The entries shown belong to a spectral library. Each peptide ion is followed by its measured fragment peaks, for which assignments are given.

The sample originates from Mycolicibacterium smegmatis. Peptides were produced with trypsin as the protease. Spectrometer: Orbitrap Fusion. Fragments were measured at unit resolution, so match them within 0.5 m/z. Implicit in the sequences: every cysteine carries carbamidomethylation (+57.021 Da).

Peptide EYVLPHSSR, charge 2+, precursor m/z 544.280
[129.14,5%]
[130.13,2%]
[136.06,7%] (Y immonium)
[147.07,2%]
[149.08,1%]
[166.10,3%]
[175.12,9%] (y1)
[177.09,1%]
[183.07,2%]
[185.17,3%]
[200.15,2%]
[207.17,3%]
[213.17,2%]
[220.10,1%]
[225.09,1%]
[233.08,1%]
[235.09,13%] (y4-H2O 2+ or y4-NH3 2+)
[240.04,1%]
[243.64,13%] (y4 2+)
[247.11,9%]
[265.14,42%] (a2)
[275.09,8%] (b2-H2O)
[292.23,28%] (y5 2+)
[293.12,40%] (b2)
[294.01,6%]
[322.20,2%]
[339.76,2%]
[346.11,8%]
[349.00,14%] (y6 2+ or y3)
[350.02,2%]
[374.13,11%] (b3-H2O)
[392.22,11%] (b3)
[409.22,1%]
[426.08,2%]
[430.27,2%]
[431.30,1%]
[469.19,2%] (y4-NH3)
[486.25,12%] (y4)
[487.31,2%]
[503.55,1%]
[505.23,2%]
[535.25,3%] (parent-H2O 2+)
[565.26,4%] (y5-H2O)
[566.26,8%] (y5-NH3)
[582.69,2%]
[583.30,100%] (y5)
[584.27,18%]
[629.12,1%]
[639.31,1%]
[658.35,3%]
[659.37,2%]
[678.41,2%] (y6-H2O)
[679.40,2%]
[696.41,25%] (y6)
[697.45,4%] (y6 isotope)
[725.49,1%]
[760.29,1%]
[778.29,1%]
[779.43,1%]
[795.42,21%] (y7)
[796.47,5%] (y7 isotope)
[888.32,3%]
[889.40,1%]
[958.51,2%]
Reliability: 0.99

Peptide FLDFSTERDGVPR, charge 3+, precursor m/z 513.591
[120.23,39%] (F immonium)
[121.22,5%]
[129.15,4%]
[130.15,7%]
[132.10,4%]
[136.18,6%]
[143.08,14%]
[157.06,6%]
[158.11,4%]
[159.12,14%]
[170.02,4%]
[171.07,10%]
[175.09,15%] (y1)
[183.11,4%]
[185.14,6%]
[186.14,4%]
[199.14,3%]
[201.17,4%]
[213.20,4%]
[214.19,11%]
[215.20,3%]
[225.22,3%]
[229.28,3%]
[232.21,10%]
[233.16,33%] (a2)
[234.10,3%]
[235.15,9%]
[255.17,11%] (y2-NH3)
[261.07,5%] (b2)
[270.14,5%]
[272.21,10%] (y2)
[313.22,6%]
[350.43,6%] (y6 2+)
[376.41,6%] (b3)
[428.37,17%] (y4)
[429.19,5%] (y4 isotope)
[430.29,30%]
[431.33,8%]
[438.22,4%]
[465.40,5%] (y8 2+)
[483.36,4%]
[508.91,13%] (y9 2+)
[543.43,32%] (y5)
[544.37,9%] (y5 isotope)
[545.37,4%]
[571.33,4%]
[573.60,8%]
[582.56,53%] (y10 2+)
[621.40,3%]
[631.18,10%]
[640.01,100%] (y11 2+)
[642.36,9%]
[643.22,5%]
[687.58,5%]
[696.60,28%] (y12 2+)
[736.33,4%]
[739.51,3%]
[756.49,25%]
[757.45,11%]
[851.44,4%]
[855.54,5%]
[892.43,3%]
[999.49,4%]
[1007.46,7%]
Reliability: 0.99

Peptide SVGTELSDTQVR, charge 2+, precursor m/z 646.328
[129.14,9%]
[131.11,5%]
[141.08,9%]
[147.08,6%]
[157.05,5%]
[159.07,100%] (a2)
[159.98,4%]
[175.14,25%] (y1)
[185.14,7%]
[187.15,28%] (b2)
[199.13,5%]
[201.18,4%]
[203.14,6%]
[213.05,5%]
[231.11,4%]
[242.21,5%]
[243.21,7%]
[244.17,10%] (b3)
[257.37,5%]
[270.03,16%]
[274.28,4%] (y2)
[288.20,10%]
[310.97,6%]
[327.16,9%] (b4-H2O)
[345.22,7%] (b4)
[347.23,9%]
[351.23,7%]
[369.25,14%]
[383.21,7%]
[387.23,14%]
[401.30,4%]
[410.09,5%]
[438.13,5%]
[456.22,7%] (b5-H2O)
[460.45,7%]
[472.25,9%]
[474.51,4%]
[482.15,4%]
[503.33,33%] (y4)
[535.33,4%]
[544.36,12%] (y10-H2O 2+)
[547.26,7%]
[569.45,5%] (b6-H2O)
[606.01,12%]
[608.28,6%]
[614.72,6%]
[618.33,16%] (y5)
[628.48,9%]
[637.23,11%] (parent-H2O 2+)
[687.59,5%]
[705.41,71%] (y6)
[706.33,11%] (y6 isotope)
[786.58,5%]
[800.50,4%] (y7-H2O)
[818.49,52%] (y7)
[819.58,16%] (y7 isotope)
[929.42,6%] (y8-H2O)
[947.55,24%] (y8)
[948.49,10%] (y8 isotope)
[1048.67,11%] (y9)
[1087.54,8%] (y10-H2O)
[1088.66,6%]
[1105.62,51%] (y10)
[1106.69,17%] (y10 isotope)
Reliability: 0.99

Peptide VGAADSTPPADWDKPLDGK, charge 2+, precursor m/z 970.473
[129.11,37%] (a2)
[130.05,19%]
[175.16,22%]
[183.15,26%]
[185.22,23%]
[199.19,18%]
[204.20,35%] (y2)
[213.07,20%]
[228.16,28%] (b3)
[229.14,20%]
[232.21,50%]
[258.09,25%]
[285.18,17%]
[301.21,20%] (y3-H2O)
[315.21,38%]
[327.34,16%]
[357.09,22%]
[398.16,21%]
[414.24,34%] (b5)
[420.40,17%]
[455.22,17%]
[456.14,16%]
[503.36,16%]
[529.32,43%] (y5)
[530.25,35%]
[563.36,24%]
[566.20,17%]
[597.48,17%]
[621.41,21%] (y11 2+)
[657.59,28%] (y6)
[658.46,19%]
[670.04,42%] (y12 2+)
[670.75,27%]
[682.35,21%]
[719.24,19%]
[720.32,20%]
[731.80,16%]
[737.94,23%]
[743.46,18%]
[772.54,36%] (y7)
[785.80,20%]
[794.32,27%]
[810.50,27%]
[811.57,25%]
[821.64,19%] (y15 2+)
[856.24,18%]
[879.84,15%]
[927.58,90%]
[928.71,100%]
[929.72,34%]
[938.94,31%]
[952.83,17%]
[1012.35,68%]
[1013.36,93%]
[1014.34,59%]
[1015.44,16%]
[1041.58,18%]
[1074.65,20%]
[1136.68,23%]
[1320.89,18%]
[1321.77,21%]
[1338.73,46%] (y12)
[1339.68,60%]
[1340.62,20%]
Reliability: 0.99

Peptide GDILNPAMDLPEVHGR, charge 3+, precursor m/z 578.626
[129.06,14%]
[131.03,12%]
[136.11,32%]
[141.07,17%]
[159.07,23%]
[169.10,30%]
[171.14,13%]
[173.09,12%] (b2)
[175.12,37%] (y1)
[183.14,12%]
[187.18,18%]
[199.12,12%]
[201.19,13%]
[212.13,15%]
[215.26,15%]
[239.13,13%]
[240.18,16%]
[242.17,16%]
[245.15,11%]
[286.19,34%] (b3)
[347.70,13%] (y6 2+)
[369.20,17%] (y3)
[371.13,12%]
[375.26,20%]
[383.11,15%]
[389.11,12%]
[415.21,28%]
[416.28,22%]
[446.22,59%] (y12 3+)
[450.24,28%] (y4-H2O)
[451.28,15%]
[453.33,16%]
[459.20,13%]
[468.32,14%] (y4)
[515.40,15%]
[527.37,14%] (y9 2+)
[528.28,17%]
[529.33,17%]
[544.32,33%]
[545.34,33%]
[559.34,20%]
[562.71,14%] (y10 2+)
[611.32,17%] (y11 2+)
[616.36,100%]
[617.37,25%]
[636.39,32%]
[637.37,18%]
[658.51,17%]
[687.38,16%]
[691.31,12%]
[694.39,70%] (y6)
[695.32,29%] (y6 isotope)
[729.39,13%]
[807.47,26%] (y7)
[874.54,12%]
[905.48,30%] (y8-NH3)
[906.55,21%] (y8-NH3 isotope)
[922.53,20%] (y8)
[946.43,13%]
[1004.47,18%]
[1053.54,21%] (y9)
[1054.50,17%] (y9 isotope)
[1075.57,16%]
[1124.55,16%] (y10)
Reliability: 0.99